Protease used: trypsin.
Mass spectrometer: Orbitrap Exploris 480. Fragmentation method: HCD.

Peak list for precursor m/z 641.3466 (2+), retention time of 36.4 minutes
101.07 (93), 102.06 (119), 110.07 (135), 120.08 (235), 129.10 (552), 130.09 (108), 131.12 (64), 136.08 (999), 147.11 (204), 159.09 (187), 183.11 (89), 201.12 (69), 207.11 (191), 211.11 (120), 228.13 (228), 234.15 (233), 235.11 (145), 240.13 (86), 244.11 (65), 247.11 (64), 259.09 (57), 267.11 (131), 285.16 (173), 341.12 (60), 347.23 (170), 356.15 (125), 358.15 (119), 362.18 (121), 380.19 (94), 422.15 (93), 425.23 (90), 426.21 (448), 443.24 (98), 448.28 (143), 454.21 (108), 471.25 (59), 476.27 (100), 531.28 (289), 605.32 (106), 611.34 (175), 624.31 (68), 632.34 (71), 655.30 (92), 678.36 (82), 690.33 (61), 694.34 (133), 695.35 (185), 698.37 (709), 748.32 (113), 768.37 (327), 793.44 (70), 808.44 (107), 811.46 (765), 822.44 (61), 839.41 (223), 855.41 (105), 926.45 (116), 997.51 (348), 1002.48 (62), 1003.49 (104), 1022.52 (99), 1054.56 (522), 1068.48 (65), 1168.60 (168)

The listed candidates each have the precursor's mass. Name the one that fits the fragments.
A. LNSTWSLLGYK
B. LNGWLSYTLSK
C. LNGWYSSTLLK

B
The number of matched b and y ions is 4 for A, 11 for B and 6 for C.

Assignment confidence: 0.99
Peak identities: y1-H2O = 129.10; y1-NH3 = 130.09; imm Y = 136.08; y1 = 147.11; imm W = 159.09; internal LS-H2O = 183.11; internal LS = 201.12; b2-NH3 = 211.11; b2 = 228.13; y2 = 234.15; internal GW = 244.11; b3 = 285.16; y3 = 347.23; internal NGW = 358.15; y4 = 448.28; b4-NH3 = 454.21; y5 = 611.34; precursor-H2O(2+) = 632.34; y6 = 698.37; y7-H2O = 793.44; y7 = 811.46; y9 = 1054.56; y10 = 1168.60